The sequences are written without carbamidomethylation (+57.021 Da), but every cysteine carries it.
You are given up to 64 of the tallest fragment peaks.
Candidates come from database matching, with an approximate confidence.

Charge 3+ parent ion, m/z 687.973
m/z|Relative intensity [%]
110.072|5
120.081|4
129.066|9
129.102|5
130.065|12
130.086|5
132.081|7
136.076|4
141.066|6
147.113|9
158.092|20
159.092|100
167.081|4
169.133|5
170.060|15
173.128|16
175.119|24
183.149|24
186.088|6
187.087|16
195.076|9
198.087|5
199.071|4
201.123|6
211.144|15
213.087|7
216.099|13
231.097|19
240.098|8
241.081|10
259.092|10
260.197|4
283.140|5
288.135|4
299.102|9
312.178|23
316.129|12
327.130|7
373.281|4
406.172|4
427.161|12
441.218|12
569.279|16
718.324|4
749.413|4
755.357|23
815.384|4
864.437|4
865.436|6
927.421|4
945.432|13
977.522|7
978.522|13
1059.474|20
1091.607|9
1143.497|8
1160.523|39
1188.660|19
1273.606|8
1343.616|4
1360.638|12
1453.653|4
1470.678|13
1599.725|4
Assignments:
175.12,y1
312.18,y2
441.22,y3
569.28,y4
755.36,y5
945.43,y6
1059.47,y7
1160.52,y8
1273.61,y9
1360.64,y10
259.09,b2
158.09,y1-17
927.42,y6-18
1143.50,y8-17
1343.62,y10-17
1470.68,y11-18
1599.73,y12-18
241.08,b2-18
427.16,b3-18
231.10,a2
173.13,int. SI-28
198.09,int. QS-18
201.12,int. SI
216.10,int. QS
288.14,int. EW-28
316.13,int. EW
406.17,int. TNW[+3.9949]
110.07,immonium H
159.09,immonium W
Possible sequences:
- EEWEQSITNW[+3.9949]WQEHR | 0.90
PTMs: oxidation to kynurenine on W10 | Molecular formula: C91H124N26O30 | Calculated mass: 2060.8977 Da | Intensity explained: 62% | Backbone bonds with an ion: 11 of 14 | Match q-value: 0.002 | Measured neutral mass: 2060.897 Da | Order not fixed by the main ion series: W3-Q5

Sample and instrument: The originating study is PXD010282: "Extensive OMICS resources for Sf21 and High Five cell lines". Species listed for the study: Spodoptera frugiperda and Trichoplusia ni. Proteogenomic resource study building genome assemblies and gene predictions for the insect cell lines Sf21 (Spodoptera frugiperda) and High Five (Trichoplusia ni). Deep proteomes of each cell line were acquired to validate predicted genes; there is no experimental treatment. Conditions of this sample: strain: Sf21; material: cells; extract: tryptic peptides, high pH reversed-phase prefractionated; method: MaxQuant Andromeda peak list, HCD FTMS. Proteolysis: trypsin. Peaks come from MaxQuant's processed lists, in which most multiply charged fragments are given as 1+.